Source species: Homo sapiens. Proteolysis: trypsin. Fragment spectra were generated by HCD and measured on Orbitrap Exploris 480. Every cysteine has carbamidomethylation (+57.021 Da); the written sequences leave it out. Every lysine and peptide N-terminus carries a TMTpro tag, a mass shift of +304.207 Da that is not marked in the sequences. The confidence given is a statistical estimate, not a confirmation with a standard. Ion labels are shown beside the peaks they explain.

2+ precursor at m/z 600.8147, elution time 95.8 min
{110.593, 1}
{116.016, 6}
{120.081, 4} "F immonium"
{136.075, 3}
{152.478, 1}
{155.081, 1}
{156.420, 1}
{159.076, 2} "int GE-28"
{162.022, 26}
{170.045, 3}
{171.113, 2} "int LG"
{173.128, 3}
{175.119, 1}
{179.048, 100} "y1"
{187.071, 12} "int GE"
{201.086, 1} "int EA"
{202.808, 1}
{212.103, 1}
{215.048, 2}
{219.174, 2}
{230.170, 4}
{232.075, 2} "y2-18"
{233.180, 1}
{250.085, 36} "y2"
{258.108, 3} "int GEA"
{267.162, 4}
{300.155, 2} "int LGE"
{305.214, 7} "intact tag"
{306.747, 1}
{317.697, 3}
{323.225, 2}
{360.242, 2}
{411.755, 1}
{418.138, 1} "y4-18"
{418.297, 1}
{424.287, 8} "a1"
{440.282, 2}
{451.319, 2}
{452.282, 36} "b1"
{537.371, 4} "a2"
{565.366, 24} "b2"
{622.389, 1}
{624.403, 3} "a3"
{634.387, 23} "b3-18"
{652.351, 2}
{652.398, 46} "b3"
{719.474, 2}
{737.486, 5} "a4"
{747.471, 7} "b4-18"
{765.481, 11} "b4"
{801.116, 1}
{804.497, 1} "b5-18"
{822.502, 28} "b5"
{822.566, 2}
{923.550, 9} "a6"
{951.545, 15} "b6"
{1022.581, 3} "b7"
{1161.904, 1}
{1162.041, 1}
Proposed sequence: FISLGEAC (prob. 99%)
Formula: C47[13C]7H86N10[15N]2O16S | Error: -2.7 ppm | Intensity explained: 82% | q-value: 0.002 | Organism: Homo sapiens | Measured neutral mass: 1199.615 Da | Specificity: one end was not made by the enzyme | Stretches of unproven order: none